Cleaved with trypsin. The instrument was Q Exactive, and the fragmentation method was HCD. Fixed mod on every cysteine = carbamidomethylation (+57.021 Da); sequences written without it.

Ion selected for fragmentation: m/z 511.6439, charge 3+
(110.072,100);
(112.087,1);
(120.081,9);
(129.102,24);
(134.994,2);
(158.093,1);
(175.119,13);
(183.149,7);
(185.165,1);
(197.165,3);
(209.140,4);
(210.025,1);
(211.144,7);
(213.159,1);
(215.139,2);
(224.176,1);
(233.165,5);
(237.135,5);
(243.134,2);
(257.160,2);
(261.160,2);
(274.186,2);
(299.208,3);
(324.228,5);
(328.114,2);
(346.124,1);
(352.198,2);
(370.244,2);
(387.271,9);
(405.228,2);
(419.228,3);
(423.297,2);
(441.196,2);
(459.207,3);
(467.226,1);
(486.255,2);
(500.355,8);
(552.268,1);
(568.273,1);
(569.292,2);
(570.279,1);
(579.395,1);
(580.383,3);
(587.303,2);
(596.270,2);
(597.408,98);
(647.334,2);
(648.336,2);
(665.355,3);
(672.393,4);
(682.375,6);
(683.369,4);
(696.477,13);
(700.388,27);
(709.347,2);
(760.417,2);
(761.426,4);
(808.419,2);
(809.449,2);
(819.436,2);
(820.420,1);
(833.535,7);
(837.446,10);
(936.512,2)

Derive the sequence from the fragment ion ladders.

The precursor has m/z 511.6439 and charge 3+, which gives a neutral mass of 1531.910 Da.

The y ladder begins at 19.018 (water plus a proton) and is read from the C-terminus:
y1 175.119: +156.101 = R
y2 274.186: +99.067 = V
y3 387.271: +113.085 = L/I
y4 500.355: +113.084 = L/I
y5 597.408: +97.053 = P
y6 696.477: +99.069 = V
y7 833.535: +137.058 = H
From the final y ion to the whole peptide (MH+): 699.38 = a gap (residues unknown)

The b series goes from the N-terminus, and its starting value is a proton (1.007):
b? 486.255: +485.248 = a gap (residues unknown)
b? 587.303: +101.048 = T
b? 700.388: +113.085 = L/I
b? 837.446: +137.058 = H
b? 936.512: +99.066 = V

What the steps support is [485.248 Da]TLHVPLLVR; they leave the rest open. L is written for L/I.

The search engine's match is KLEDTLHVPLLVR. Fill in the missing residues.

KLED accounts for the 485.248 gap (calc. 485.249).
The whole peptide comes to 1531.909 Da, against 1531.910 measured.

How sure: confident
Fragment ions:
ion	m/z
Imm-H	110.072
Imm-R-NH3	112.087
y1-NH3	158.093
y1	175.119
int PL-CO	183.149
int LV-CO	185.165
int HV-CO	209.140
int PL	211.144
int LV	213.159
int TL	215.139
b2-H2O	224.176
int HV	237.135
int LE	243.134
y2-NH3	257.160
y2	274.186
y5++	299.208
int PLL	324.228
int EDT-H2O	328.114
int EDT	346.124
int TLH	352.198
y3-NH3	370.244
y3	387.271
b7++	419.228
int VPLL	423.297
int LEDT	459.207
int DTLH	467.226
b4	486.255
y4	500.355
b5-H2O	569.292
b5-NH3	570.279
y5-NH3	580.383
b5	587.303
y5	597.408
a6	672.393
b6-H2O	682.375
y6	696.477
b6	700.388
a7	809.449
b7-H2O	819.436
b7-NH3	820.420
y7	833.535
b7	837.446
b8	936.512